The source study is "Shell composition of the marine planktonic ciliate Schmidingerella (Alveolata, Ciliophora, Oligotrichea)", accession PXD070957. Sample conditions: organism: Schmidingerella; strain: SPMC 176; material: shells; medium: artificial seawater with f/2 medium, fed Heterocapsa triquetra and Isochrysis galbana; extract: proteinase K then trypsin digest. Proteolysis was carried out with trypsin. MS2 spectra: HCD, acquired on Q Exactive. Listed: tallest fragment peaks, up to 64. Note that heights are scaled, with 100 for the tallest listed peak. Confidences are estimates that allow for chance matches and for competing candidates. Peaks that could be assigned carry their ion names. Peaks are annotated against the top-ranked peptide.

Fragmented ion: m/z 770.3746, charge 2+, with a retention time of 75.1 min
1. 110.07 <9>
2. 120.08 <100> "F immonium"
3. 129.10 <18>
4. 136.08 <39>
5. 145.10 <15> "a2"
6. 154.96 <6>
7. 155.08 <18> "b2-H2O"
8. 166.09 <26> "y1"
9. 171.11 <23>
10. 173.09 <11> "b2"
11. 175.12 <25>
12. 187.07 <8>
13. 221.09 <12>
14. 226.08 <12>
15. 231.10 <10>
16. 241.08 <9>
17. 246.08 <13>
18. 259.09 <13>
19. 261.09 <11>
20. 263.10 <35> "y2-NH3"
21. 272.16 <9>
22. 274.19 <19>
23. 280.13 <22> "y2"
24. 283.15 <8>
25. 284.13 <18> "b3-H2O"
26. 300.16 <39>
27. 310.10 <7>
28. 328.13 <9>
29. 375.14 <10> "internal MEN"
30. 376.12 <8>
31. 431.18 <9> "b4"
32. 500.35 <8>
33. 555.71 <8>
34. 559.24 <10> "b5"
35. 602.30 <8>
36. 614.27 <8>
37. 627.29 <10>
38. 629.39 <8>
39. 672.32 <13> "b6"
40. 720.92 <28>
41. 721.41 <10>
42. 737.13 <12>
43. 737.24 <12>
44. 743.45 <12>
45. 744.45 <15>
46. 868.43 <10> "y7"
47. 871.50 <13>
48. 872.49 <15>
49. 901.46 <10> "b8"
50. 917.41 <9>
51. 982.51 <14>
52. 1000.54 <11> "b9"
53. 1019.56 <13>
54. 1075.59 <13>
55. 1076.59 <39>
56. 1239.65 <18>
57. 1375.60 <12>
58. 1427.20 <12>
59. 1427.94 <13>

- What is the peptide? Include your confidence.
  ATEEQLKTVMENF
Conf.: high, 99%
Other contenders: nothing close

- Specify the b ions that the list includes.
  b2, b4, b5, b6, b8 and b9.

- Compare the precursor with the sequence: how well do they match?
  The deviation from the calculated m/z of 770.3716 is +3.9 ppm.